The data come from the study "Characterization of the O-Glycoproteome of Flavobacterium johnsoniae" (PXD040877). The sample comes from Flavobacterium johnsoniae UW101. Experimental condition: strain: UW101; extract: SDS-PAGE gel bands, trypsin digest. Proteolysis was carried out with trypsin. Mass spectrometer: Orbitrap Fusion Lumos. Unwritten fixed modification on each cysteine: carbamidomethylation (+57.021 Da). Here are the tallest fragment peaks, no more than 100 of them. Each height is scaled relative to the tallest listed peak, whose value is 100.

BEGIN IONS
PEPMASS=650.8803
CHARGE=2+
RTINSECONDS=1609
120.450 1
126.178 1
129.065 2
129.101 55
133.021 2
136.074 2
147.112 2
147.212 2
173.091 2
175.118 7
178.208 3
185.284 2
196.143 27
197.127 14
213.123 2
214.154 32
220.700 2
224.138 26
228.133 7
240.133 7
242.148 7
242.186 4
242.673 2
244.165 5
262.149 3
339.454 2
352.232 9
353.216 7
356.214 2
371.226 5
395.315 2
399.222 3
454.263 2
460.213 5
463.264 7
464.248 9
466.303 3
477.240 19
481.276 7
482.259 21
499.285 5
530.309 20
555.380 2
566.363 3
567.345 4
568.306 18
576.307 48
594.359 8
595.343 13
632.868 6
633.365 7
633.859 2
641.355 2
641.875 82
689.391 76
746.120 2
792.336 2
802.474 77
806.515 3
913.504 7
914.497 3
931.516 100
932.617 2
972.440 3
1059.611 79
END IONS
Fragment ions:
mz,ion
175.118,y(1)
214.154,a(2)
224.138,b(2)-H2O
242.148,b(2)
242.186,int LK
262.149,y(2)
352.232,b(3)-H2O
353.216,b(3)-NH3
356.214,int EII
371.226,int LKE
460.213,y(4)-NH3
477.240,y(4)
481.276,b(4)-H2O
482.259,b(4)-NH3
499.285,b(4)
530.309,y(9)²⁺
576.307,y(5)
594.359,b(5)-H2O
595.343,b(5)-NH3
641.875,precursor-H2O²⁺
689.391,y(6)
802.474,y(7)
806.515,b(7)-H2O
913.504,y(8)-H2O
914.497,y(8)-NH3
931.516,y(8)
1059.611,y(9)
Sequences that fit: {"QLKEIIVTNSR": "99%"}
Mods: none
Formula: C56H101N17O18
Mass error: -3.8 ppm
Bonds covered: 8 of 10
Protein's organism: Flavobacterium johnsoniae
Precursor neutral mass: 1299.746 Da
Stretches of unproven order: Q1-L2, T8-N9